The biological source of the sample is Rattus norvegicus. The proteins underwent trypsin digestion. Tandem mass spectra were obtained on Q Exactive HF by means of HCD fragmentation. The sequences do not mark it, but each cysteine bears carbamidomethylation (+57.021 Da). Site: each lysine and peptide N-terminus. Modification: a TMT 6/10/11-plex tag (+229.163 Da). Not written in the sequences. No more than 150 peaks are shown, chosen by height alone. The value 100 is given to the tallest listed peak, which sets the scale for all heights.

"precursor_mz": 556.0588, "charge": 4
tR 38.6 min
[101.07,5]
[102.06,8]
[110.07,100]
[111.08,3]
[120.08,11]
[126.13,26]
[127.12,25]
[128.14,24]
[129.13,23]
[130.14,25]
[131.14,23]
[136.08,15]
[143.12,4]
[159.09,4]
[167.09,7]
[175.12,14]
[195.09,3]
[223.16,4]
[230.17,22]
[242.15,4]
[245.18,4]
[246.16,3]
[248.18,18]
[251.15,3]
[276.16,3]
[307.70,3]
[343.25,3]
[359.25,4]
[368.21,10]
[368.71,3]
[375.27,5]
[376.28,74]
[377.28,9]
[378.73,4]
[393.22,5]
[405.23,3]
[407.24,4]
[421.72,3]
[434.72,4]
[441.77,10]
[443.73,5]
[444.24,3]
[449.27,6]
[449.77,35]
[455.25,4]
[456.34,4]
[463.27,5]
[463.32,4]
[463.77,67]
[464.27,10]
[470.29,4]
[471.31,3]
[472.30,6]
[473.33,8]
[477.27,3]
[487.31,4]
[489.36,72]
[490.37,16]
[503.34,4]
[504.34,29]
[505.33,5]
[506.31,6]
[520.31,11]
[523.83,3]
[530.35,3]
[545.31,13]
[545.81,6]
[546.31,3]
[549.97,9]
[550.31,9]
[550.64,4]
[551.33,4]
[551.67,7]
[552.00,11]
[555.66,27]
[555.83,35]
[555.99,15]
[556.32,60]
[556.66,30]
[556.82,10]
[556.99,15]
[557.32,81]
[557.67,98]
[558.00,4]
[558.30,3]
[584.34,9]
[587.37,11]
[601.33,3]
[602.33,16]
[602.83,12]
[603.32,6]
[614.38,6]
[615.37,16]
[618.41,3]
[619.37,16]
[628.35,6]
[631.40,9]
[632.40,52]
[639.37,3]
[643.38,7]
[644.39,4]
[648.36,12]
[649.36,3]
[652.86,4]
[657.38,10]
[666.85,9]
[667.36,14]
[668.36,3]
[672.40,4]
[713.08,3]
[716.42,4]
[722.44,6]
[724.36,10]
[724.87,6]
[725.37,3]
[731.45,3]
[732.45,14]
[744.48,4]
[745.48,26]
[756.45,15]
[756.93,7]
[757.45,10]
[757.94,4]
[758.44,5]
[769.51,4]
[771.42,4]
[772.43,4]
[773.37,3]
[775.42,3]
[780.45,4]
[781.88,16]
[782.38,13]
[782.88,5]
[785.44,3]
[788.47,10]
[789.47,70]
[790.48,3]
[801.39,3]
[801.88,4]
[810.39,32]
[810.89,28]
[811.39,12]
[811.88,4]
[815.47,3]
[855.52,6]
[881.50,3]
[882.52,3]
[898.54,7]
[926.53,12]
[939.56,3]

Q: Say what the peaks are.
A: 376.28 y1 +K | 489.36 y2 +I | 245.18 y2++ | 407.24 b5++ | 463.77 b6++ +I | 545.31 b7++ +Y | 602.33 b8++ +N | 666.85 b9++ +E | 724.36 b10++ +D | 781.88 b11++ +N[Deamidated] | 810.39 b12++ +G | 359.25 y1-NH3 | 773.37 b11-NH3++ | 801.39 b12-H2O++ | 102.06 Imm-E | 136.08 Imm-Y | 230.17 cleaved tag | 126.13 reporter ion | 127.12 reporter ion | 128.14 reporter ion | 129.13 reporter ion | 130.14 reporter ion | 131.14 reporter ion | 377.28 y1 M+1 | 464.27 b6++ M+1 | 490.37 y2 M+1 | 545.81 b7++ M+1 | 546.31 b7++ M+2 | 602.83 b8++ M+1 | 667.36 b9++ M+1 | 724.87 b10++ M+1 | 725.37 b10++ M+2 | 782.38 b11++ M+1 | 782.88 b11++ M+2 | 801.88 b12-H2O++ M+1 | 810.89 b12++ M+1 | 811.39 b12++ M+2

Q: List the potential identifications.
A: RGPCIIYNEDN[Deamidated]GIIK (prob. 98%)

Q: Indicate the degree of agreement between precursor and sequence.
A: We calculate m/z 556.0567, so the error is +3.7 ppm.

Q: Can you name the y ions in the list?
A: y1 and y2.